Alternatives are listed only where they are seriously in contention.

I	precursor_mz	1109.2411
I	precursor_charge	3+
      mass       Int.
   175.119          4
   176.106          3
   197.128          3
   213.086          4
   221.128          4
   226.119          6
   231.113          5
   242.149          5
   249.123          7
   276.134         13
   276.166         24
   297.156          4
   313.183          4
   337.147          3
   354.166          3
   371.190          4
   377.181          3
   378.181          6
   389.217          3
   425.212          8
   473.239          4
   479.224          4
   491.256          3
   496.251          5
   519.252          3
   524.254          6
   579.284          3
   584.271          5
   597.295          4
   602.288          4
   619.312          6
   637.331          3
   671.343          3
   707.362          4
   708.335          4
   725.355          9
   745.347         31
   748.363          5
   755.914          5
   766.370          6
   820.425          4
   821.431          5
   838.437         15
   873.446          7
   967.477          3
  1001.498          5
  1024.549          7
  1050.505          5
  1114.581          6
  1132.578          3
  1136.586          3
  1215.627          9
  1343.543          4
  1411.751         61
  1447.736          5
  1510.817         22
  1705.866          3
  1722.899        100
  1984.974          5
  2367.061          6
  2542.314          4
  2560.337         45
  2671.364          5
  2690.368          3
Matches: {"FTFQLEPQAQATQIPDVPVTLQKPEQDTR": "99%"}
Modified residues: none; Formula: C148H233N39O48; Theoretical neutral mass: 3324.6990 Da; Explained intensity: 77%; Backbone bonds with an ion: 15 of 28; Measured neutral mass: 3324.701 Da; Residues whose order the peaks leave open: F1-T2, F3-Q4, P7-I14, P15-D16, P18-V19, P24-E25, Q26-D27
Peak annotations: 175.119 -> y1+, 276.166 -> y2+, 519.252 -> y4+, 745.347 -> y6+, 873.446 -> y7+, 1001.498 -> y8+, 1114.581 -> y9+, 1215.627 -> y10+, 1411.751 -> y12+, 1510.817 -> y13+, 755.914 -> y13++, 1722.899 -> y15+, 2560.337 -> y23+, 249.123 -> b2+, 524.254 -> b4+, 637.331 -> b5+, 766.370 -> b6+, 1705.866 -> y15-NH3+, 2542.314 -> y23-H2O+, 2671.364 -> y24-H2O+, 231.113 -> b2-H2O+, 378.181 -> b3-H2O+, 748.363 -> b6-H2O+, 221.128 -> a2+, 496.251 -> a4+, 197.128 -> int. VP, 213.086 -> int. PD, 226.119 -> int. PQ, 242.149 -> int. QL, 276.134 -> int. FQ, 297.156 -> int. PQA, 371.190 -> int. QLE, 377.181 -> int. TFQ, 389.217 -> int. FQL, 425.212 -> int. PQAQ, 597.295 -> int. PQAQAT

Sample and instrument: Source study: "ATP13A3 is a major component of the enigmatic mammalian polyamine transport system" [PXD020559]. Sample species: Cricetulus griseus. Recorded for this sample: strain: CHO cells; material: cells; extract: membrane fraction. Enzyme used for proteolysis: trypsin. Instrument used: Q Exactive HF. These are deconvoluted peaks, so an ion of higher charge, the precursor included, can appear at its 1+ m/z.